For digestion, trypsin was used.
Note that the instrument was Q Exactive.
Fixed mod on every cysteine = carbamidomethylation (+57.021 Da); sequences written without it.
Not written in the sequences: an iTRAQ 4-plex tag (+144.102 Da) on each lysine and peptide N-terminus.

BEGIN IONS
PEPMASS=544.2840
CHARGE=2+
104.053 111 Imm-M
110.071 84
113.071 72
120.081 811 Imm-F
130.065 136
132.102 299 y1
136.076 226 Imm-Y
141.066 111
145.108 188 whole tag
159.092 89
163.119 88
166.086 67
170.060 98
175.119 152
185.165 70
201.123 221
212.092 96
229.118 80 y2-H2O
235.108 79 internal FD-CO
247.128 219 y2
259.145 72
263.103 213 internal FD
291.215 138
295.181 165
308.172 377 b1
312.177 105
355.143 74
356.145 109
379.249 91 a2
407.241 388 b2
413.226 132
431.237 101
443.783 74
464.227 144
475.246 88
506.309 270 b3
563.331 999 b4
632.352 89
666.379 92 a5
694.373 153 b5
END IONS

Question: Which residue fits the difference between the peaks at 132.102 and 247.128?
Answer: Observed 115.026, residue mass 115.027, matched to aspartate (D).

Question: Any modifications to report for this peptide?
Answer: Modifications to report: none.

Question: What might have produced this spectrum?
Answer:
  YVVGMFDL: 99%

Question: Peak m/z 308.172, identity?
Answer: m/z 308.172 = b1; the first residue (Y), charge 1+.